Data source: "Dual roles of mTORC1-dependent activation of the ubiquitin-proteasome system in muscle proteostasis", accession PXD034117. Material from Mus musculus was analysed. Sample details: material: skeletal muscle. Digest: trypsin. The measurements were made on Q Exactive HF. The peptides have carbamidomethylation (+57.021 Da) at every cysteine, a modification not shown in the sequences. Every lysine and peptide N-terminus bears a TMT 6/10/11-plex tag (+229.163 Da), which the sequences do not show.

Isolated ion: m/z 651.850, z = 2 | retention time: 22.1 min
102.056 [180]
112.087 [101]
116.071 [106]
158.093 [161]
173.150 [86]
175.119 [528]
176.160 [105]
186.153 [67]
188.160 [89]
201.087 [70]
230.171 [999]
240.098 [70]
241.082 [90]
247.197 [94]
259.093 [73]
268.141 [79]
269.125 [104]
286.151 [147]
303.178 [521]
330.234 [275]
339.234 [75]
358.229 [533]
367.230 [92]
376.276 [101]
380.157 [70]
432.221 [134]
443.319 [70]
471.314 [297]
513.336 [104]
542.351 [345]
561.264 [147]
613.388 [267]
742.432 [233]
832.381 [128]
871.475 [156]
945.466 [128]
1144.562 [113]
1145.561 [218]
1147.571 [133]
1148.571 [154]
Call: QLAAEEEQR - 99%
Molecular formula: C51[13C]4H92N15[15N]O20 | Protein match: Plectin (Plec, Q9QXS1) | Location: 2119-2127 | Neutral mass: 1301.685 Da
Marked peaks: 175.119 -> y1, 303.178 -> y2, 432.221 -> y3, 561.264 -> y4, 832.381 -> y7, 945.466 -> y8, 358.229 -> b1, 471.314 -> b2, 542.351 -> b3, 613.388 -> b4, 742.432 -> b5, 871.475 -> b6, 158.093 -> y1-17, 286.151 -> y2-17, 330.234 -> a1, 443.319 -> a2, 201.087 -> int(AE), 241.082 -> int(EE-18), 259.093 -> int(EE), 102.056 -> E immonium, 112.087 -> R-17 immonium, 230.171 -> cleaved tag